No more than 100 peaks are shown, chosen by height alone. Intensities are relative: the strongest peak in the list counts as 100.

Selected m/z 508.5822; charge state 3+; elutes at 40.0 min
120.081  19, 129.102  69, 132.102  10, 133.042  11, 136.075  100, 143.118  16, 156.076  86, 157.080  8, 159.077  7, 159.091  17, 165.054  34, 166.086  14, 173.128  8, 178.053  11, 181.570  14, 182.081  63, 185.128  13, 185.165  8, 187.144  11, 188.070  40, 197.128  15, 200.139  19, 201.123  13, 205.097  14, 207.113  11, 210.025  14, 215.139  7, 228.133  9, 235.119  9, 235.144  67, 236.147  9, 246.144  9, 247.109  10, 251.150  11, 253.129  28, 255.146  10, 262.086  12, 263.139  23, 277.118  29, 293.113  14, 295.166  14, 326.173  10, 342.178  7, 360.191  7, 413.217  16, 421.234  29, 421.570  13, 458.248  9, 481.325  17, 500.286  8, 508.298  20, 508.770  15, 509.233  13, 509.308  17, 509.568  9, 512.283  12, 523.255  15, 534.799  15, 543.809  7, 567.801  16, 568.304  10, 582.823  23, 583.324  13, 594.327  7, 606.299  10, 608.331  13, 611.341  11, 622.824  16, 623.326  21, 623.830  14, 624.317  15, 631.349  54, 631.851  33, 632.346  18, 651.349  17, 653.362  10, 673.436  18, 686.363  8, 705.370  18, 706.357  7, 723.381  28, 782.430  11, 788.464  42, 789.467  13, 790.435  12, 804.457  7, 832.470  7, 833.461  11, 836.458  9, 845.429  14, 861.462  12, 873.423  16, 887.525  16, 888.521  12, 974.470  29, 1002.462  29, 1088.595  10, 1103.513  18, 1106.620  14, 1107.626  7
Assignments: 132.102 y1, 133.042 immonium C(cam), 201.123 y2-H2O, 262.086 b2, 567.801 y10^2+, 568.304 y10^2+ M+1, 622.824 y11-H2O^2+, 623.326 y11-H2O^2+ M+1, 623.830 y11-H2O^2+ M+2, 673.436 y6, 788.464 y7, 789.467 y7 M+1, 887.525 y8, 888.521 y8 M+1
Call: TC[Carbamidomethyl]QSC[Carbamidomethyl]VDAVRKSL (highly likely, 90%)
Calculated mass: 1522.7232 Da
Precursor mass error: +1.0 ppm
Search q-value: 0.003
Source protein: Copper chaperone for superoxide dismutase (CCS, O14618)
Residues: 21-33
Taxon: Homo sapiens
Precursor neutral mass: 1522.725 Da
Specificity: one end was not made by the enzyme
Stretches of unproven order: T1-C2, S4-C5, A8-S12

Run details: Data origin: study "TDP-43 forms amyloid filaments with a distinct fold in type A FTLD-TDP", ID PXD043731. Material from Homo sapiens was analysed. Digestion enzyme: chymotrypsin. Run on Orbitrap Eclipse, fragmented with HCD.